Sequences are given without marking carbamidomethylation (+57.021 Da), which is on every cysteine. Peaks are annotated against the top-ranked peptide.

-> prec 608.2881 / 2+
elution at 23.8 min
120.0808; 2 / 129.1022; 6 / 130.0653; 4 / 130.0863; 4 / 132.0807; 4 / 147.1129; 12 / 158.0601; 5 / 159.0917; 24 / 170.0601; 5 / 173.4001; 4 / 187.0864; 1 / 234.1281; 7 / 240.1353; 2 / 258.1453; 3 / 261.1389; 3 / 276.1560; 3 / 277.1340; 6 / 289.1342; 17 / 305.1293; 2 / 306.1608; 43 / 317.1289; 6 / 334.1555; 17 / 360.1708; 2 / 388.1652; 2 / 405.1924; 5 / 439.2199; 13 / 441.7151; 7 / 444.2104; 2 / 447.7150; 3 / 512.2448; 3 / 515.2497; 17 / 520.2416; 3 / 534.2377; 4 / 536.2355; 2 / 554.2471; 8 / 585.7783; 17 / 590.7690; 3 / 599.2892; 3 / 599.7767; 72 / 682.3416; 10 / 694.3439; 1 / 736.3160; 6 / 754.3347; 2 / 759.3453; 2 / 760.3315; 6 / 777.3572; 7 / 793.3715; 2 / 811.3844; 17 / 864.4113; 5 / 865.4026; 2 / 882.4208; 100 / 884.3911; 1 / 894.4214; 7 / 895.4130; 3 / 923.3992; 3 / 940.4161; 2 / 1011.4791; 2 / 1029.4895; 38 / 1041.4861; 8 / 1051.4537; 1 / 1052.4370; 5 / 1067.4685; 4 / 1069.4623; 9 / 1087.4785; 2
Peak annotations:
- 147.11: y1+
- 276.16: y2+
- 439.22: y3+
- 554.25: y4+
- 682.34: y5+
- 811.38: y6+
- 882.42: y7+
- 441.72: y7++
- 1029.49: y8+
- 515.25: y8++
- 334.16: b2+
- 405.19: b3+
- 534.24: b4+
- 777.36: b6+
- 940.42: b7+
- 1069.46: b8+
- 129.10: y1-H2O+
- 130.09: y1-NH3+
- 258.15: y2-H2O+
- 536.24: y4-H2O+
- 793.37: y6-H2O+
- 864.41: y7-H2O+
- 865.40: y7-NH3+
- 1011.48: y8-H2O+
- 759.35: b6-H2O+
- 760.33: b6-NH3+
- 923.40: b7-NH3+
- 1051.45: b8-H2O+
- 1052.44: b8-NH3+
- 306.16: a2+
- 599.29: precursor-H2O++
- 599.78: precursor-NH3++
- 444.21: int(AEKD)
- 120.08: F immonium
- 159.09: W immonium
Hits: {"WFAEKDYQ[+0.9840]K": "99%"}
Modifications: deamidation on Q8
Bond coverage: 8 of 8
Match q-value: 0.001
Protein match: Small ribosomal subunit protein uS3 (rpsC, A0A0D8FWT4)
Observed mass: 1214.562 Da

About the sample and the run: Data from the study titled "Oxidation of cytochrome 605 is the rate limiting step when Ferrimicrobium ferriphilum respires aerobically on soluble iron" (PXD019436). organism=Ferrimicrobium acidiphilum DSM 19497. Conditions of this sample: run type: fraction series; strain: DSM 19497; material: cells; fraction: basic reverse phase fraction 07. The digest was prepared with trypsin. Instrument and fragmentation method: Orbitrap Fusion, HCD.